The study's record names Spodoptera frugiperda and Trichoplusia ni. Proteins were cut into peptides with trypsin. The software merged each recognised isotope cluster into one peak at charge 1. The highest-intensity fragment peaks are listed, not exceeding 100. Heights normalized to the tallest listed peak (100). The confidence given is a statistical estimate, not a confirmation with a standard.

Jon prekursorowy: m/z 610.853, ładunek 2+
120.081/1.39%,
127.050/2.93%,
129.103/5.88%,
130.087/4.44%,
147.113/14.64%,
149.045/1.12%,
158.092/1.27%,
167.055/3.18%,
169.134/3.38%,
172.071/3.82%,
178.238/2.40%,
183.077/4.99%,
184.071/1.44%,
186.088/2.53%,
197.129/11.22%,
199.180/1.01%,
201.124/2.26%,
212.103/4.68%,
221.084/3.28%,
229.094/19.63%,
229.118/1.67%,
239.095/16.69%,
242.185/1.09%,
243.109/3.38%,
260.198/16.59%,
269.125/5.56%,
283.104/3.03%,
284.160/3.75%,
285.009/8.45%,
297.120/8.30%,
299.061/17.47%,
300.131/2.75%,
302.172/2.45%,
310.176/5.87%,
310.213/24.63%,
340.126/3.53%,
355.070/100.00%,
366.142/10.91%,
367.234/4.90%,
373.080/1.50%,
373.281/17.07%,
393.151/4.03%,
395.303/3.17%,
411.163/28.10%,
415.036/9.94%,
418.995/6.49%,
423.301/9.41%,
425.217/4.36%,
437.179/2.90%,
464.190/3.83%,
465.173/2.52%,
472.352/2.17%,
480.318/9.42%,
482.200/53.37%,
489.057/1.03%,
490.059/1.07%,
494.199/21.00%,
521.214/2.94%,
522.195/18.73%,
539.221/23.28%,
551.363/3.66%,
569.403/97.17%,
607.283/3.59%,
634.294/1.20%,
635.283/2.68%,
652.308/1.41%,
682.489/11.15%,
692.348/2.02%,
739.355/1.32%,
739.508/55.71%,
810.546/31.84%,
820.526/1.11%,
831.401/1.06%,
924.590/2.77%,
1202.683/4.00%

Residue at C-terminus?
Lysine, symbol K.

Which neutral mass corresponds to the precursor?
1219.691 Da; that is (m/z − 1.00728) times 2.

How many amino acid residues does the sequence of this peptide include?
Residues: 13.

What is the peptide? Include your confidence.
1. (pyro)-QAGGNAGIPVIIK (99%)

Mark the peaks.
147.11 = y1, 260.20 = y2, 373.28 = y3, 472.35 = y4, 569.40 = y5, 682.49 = y6, 739.51 = y7, 810.55 = y8, 924.59 = y9, 183.08 = b2, 297.12 = b4, 411.16 = b5, 482.20 = b6, 539.22 = b7, 652.31 = b8, 129.10 = y1-H2O, 130.09 = y1-NH3, 242.19 = y2-H2O, 393.15 = b5-H2O, 464.19 = b6-H2O, 465.17 = b6-NH3, 521.21 = b7-H2O, 522.20 = b7-NH3, 634.29 = b8-H2O, 635.28 = b8-NH3, 831.40 = b10-NH3, 212.10 = a3, 269.13 = a4, 158.09 = internal-NA-CO, 169.13 = internal-PV-CO, 172.07 = internal-GN, 186.09 = internal-NA, 197.13 = internal-PV, 229.09 = internal-GGN, 243.11 = internal-GNA, 300.13 = internal-AGGN, 310.21 = internal-IPV, 367.23 = internal-GIPV, 423.30 = internal-IPVI

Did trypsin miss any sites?
No site was missed.

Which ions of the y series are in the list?
y1, y2, y3, y4, y5, y6, y7, y8 and y9.